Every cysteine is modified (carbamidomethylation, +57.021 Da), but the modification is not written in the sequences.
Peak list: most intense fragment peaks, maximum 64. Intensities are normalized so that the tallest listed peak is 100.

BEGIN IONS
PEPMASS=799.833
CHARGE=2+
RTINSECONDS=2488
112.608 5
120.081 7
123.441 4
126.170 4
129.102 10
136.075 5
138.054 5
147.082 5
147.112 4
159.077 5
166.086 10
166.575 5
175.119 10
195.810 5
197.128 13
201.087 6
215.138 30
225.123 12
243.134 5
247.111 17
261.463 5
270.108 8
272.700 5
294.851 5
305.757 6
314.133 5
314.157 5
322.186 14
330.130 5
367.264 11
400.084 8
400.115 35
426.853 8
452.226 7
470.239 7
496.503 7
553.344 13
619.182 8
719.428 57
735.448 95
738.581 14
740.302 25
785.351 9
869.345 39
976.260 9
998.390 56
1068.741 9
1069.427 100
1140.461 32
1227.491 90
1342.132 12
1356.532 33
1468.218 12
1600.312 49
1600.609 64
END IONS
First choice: ELESAAEECEEFR
Estimated confidence: very high
PTMs: only the fixed ones; Calculated mass: 1597.6566 Da; Share of listed intensity explained: 45%; Cleavages seen: 9 of 12; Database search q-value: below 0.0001; Source protein: Tubulin-specific chaperone A (A0A3Q0KCZ4); Position in protein: 77-89; Order not fixed by the main ion series: E1-L2, C9-E11
Matched peaks: 1069.427 (y8), 1227.491 (y10), 998.390 (y7), 869.345 (y6), 1356.532 (y11), 1140.461 (y9), 215.138 (a2), 740.302 (y5), 322.186 (y2), 225.123 (b2-H2O), 175.119 (y1), 120.081 (imm(F)), 201.087 (internal-AE), 330.130 (internal-AEE), 243.134 (b2), 159.077 (internal-SA)

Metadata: Derived from Schistosoma mansoni. Sample details: material: esophageal fragment of adult worm; time: adult, 45 days after mouse infection. Protease: trypsin. The instrument was Q Exactive HF.